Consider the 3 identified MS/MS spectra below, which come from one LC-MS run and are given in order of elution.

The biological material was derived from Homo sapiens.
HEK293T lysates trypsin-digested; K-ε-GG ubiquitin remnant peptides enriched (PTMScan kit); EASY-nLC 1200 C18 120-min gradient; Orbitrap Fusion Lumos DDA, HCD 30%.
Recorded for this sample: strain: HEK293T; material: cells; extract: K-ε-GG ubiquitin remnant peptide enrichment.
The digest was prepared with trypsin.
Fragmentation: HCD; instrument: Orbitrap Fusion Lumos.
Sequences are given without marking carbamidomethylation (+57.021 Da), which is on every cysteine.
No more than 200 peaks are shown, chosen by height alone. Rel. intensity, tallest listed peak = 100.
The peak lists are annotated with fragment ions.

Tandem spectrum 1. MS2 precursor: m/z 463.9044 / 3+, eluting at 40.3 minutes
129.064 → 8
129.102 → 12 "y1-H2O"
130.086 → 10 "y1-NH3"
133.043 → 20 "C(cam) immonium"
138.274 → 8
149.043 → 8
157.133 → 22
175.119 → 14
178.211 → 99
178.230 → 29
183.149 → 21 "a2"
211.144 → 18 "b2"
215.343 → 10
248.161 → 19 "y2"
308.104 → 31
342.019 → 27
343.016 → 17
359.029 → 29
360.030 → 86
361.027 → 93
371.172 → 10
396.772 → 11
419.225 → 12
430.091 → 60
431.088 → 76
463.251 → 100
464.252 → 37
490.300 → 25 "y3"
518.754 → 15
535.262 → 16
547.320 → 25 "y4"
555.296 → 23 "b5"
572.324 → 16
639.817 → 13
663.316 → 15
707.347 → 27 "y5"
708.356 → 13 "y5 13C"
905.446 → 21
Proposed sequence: LPICAQCGK[+114.0429]TK
Confidence: confident
Could also be: n/a
PTMs: a diglycine remnant of ubiquitin on K9
Explained intensity: 19%
Measured neutral mass: 1388.691 Da

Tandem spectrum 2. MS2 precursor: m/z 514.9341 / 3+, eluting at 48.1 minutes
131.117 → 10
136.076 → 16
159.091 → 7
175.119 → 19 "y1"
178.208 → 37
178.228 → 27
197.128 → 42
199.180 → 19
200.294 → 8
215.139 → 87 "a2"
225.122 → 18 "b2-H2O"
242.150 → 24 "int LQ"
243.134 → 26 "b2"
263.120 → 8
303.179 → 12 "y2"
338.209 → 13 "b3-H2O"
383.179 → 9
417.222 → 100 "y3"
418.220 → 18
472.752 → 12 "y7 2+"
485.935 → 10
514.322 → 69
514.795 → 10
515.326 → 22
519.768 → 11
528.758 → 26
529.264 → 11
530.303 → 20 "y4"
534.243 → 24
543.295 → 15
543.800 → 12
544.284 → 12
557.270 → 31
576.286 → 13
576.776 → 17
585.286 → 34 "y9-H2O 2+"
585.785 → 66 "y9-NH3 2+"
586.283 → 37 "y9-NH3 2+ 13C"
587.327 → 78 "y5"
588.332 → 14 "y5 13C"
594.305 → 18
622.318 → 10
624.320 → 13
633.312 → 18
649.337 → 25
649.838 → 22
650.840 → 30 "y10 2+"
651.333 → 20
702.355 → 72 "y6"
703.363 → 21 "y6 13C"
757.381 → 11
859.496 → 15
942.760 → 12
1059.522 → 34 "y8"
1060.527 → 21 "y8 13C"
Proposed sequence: EILQDK[+114.0429]DGLNQR
Confidence: confident
Could also be: n/a
PTMs: a diglycine remnant of ubiquitin on K6
Explained intensity: 53%
Measured neutral mass: 1541.780 Da

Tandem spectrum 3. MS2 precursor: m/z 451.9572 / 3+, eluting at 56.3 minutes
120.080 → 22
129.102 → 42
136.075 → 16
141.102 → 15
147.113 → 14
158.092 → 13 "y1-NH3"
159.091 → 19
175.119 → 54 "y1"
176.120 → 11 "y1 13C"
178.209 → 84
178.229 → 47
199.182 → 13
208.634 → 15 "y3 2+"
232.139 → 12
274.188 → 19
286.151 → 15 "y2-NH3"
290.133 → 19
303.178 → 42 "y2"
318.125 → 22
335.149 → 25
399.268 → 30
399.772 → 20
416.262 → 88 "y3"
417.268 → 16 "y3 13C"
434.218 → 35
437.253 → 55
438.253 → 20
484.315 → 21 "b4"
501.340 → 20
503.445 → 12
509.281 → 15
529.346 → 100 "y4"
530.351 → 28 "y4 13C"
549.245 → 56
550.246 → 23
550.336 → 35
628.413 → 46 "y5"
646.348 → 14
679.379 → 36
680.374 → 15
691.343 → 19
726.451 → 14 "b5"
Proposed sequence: KELIK[+114.0429]VLIQR
Confidence: confident
Could also be: n/a
PTMs: a diglycine remnant of ubiquitin on K5
Explained intensity: 37%
Measured neutral mass: 1352.850 Da